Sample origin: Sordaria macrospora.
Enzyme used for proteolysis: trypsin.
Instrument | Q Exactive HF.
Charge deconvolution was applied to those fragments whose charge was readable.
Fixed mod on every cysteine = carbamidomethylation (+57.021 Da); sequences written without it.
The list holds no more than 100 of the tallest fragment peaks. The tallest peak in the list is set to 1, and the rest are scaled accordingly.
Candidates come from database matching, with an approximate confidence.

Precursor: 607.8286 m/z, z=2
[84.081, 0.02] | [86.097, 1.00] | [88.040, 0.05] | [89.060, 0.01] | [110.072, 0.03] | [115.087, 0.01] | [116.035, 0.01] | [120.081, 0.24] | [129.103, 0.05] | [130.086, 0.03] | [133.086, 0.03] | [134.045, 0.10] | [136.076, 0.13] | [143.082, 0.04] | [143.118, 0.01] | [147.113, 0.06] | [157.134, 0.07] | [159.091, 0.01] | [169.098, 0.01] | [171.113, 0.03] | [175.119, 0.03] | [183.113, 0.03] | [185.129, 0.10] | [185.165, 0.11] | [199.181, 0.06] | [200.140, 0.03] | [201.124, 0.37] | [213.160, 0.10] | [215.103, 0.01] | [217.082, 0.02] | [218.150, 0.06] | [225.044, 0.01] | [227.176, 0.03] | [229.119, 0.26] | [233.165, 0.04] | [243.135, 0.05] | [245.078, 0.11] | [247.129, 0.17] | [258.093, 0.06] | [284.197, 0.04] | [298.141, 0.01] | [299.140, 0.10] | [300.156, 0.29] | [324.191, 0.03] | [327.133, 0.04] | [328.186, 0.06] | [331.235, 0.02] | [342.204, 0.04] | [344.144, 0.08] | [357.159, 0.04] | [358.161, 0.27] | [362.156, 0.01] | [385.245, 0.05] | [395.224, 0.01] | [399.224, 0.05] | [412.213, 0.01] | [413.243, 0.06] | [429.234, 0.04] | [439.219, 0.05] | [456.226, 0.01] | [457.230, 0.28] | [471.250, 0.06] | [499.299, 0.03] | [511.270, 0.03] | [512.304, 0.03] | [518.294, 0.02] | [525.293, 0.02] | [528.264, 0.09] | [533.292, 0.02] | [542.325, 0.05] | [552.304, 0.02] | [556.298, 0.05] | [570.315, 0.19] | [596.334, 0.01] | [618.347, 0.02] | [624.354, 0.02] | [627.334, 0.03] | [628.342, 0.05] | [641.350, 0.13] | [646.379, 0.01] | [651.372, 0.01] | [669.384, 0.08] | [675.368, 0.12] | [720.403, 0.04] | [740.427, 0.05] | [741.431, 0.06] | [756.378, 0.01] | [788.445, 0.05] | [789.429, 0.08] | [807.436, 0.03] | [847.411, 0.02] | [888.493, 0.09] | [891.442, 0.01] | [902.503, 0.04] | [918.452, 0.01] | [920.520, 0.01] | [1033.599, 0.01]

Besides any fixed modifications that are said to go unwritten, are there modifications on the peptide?
No, none.

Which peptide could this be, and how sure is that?
LVDELVALDID - 0.99

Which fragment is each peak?
imm. L/I 86.097 | imm. D 88.040 | y1-H2O 116.035 | y1 134.045 | a2 185.165 | b2 213.160 | y2-H2O 229.119 | y2 247.129 | internal-LVA 284.197 | internal-ALD 300.156 | internal-ELV-H2O 324.191 | b3 328.186 | internal-ELV 342.204 | y3-H2O 344.144 | internal-DEL 358.161 | y3 362.156 | internal-VALD 399.224 | internal-ELVA 413.243 | a4 429.234 | b4-H2O 439.219 | b4 457.230 | y5-H2O 528.264 | b5-H2O 552.304 | b5 570.315 | y6-H2O 627.334 | b6-H2O 651.372 | b6 669.384 | b7 740.427